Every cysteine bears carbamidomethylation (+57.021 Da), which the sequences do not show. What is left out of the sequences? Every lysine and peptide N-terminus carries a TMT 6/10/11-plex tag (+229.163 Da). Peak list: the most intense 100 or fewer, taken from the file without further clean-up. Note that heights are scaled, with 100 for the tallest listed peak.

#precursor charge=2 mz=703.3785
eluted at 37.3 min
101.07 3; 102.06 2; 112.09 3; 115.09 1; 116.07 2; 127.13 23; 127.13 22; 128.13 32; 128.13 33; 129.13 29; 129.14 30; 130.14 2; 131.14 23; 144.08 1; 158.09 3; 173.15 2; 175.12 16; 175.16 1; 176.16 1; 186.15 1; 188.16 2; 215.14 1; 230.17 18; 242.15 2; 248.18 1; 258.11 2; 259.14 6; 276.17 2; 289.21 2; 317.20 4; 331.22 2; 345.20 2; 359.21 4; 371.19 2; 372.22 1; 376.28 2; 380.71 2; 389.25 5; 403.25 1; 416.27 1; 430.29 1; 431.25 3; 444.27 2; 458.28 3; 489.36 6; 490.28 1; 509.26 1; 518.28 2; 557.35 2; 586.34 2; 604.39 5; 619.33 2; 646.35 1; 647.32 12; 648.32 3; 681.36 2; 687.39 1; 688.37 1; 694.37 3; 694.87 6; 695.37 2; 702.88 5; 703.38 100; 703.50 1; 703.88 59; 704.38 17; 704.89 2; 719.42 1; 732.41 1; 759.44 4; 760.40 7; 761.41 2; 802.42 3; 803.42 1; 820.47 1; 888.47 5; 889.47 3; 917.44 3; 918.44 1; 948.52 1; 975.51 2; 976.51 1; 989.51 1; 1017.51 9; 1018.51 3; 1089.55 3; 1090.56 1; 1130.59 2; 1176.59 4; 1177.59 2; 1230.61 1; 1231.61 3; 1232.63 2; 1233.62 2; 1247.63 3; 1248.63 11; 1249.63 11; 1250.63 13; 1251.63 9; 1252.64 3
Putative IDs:
- SNSEIQEITR | high
Mass error: +0.9 ppm | Intensity explained: 79% | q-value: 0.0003 | Source protein: Annexin (ANXA11, A0A669B9A7) | Protein's organism: Oreochromis niloticus | Order not shown by the fragments: none
Fragment assignments:
101.07  immonium Q
102.06  immonium E
112.09  immonium R-17
127.13  reporter ion
127.13  reporter ion
128.13  reporter ion
128.13  reporter ion
129.13  reporter ion
129.14  reporter ion
130.14  reporter ion
131.14  reporter ion
158.09  y1-17
175.12  y1
230.17  intact tag
259.14  y2-17
276.17  y2
289.21  a1
317.20  b1
371.19  int EIQ
372.22  y3-17
389.25  y3
403.25  a2
431.25  b2
490.28  a3
518.28  b3
619.33  a4
646.35  y5
647.32  b4
648.32  b4 M+1
694.37  precursor-18^2
694.87  precursor-17^2
695.37  precursor-17^2 M+1
703.38  precursor^2
703.88  precursor^2 M+1
704.38  precursor^2 M+2
732.41  a5
759.44  y6
760.40  b5
761.41  b5 M+1
888.47  b6
889.47  b6 M+1
975.51  y8
976.51  y8 M+1
989.51  a7
1017.51  b7
1018.51  b7 M+1
1089.55  y9
1090.56  y9 M+1
1130.59  b8

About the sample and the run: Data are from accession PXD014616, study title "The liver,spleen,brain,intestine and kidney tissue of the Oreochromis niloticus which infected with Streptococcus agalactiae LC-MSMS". Sample species: Oreochromis niloticus niloticus. Sample details: fraction: 5. Proteolysis: trypsin. Peptides were fragmented with HCD and the spectra were recorded on Q Exactive.